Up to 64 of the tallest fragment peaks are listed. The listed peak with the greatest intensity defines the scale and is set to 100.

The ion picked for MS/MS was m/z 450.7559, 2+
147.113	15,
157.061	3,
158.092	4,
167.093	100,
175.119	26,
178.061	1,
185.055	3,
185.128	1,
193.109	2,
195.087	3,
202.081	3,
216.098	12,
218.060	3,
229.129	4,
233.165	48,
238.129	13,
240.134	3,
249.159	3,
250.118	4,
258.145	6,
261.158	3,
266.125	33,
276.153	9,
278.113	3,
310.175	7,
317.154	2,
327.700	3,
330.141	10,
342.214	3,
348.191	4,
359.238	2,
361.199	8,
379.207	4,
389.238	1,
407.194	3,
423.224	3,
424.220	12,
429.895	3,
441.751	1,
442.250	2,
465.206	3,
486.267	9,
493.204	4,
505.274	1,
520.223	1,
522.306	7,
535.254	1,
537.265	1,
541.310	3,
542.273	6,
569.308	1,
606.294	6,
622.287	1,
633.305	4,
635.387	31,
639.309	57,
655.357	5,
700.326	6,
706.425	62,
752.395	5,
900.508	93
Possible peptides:
1. H[Carbamidomethyl]ALYLAR, probable, 85%
2. other, outside chance, 15%
Mods: carbamidomethylation on H1
Formula: C41H65N13O10
Measured neutral mass: 899.497 Da
Identified fragments: y1 = 175.119, y3 = 359.238, y4 = 522.306, y5 = 635.387, y6 = 706.425, b2 = 266.125, b3 = 379.207, b4 = 542.273, b5 = 655.357, y1-NH3 = 158.092, y2-NH3 = 229.129, y3-NH3 = 342.214, y4-NH3 = 505.274, b3-H2O = 361.199, a1 = 167.093, a2 = 238.129, precursor-H2O^2+ = 441.751, precursor = 900.508, internal AL = 185.128, internal ALY = 348.191

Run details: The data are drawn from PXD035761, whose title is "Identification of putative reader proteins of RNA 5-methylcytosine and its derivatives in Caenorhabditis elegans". Sample: Caenorhabditis elegans. Experimental condition: material: whole worm lysate, RNA bait pulldown; time: gravid adult; medium: NGM plates with E. coli HB101. The sample was digested using trypsin. Recorded on Q Exactive. These are deconvoluted peaks, so an ion of higher charge, the precursor included, can appear at its 1+ m/z.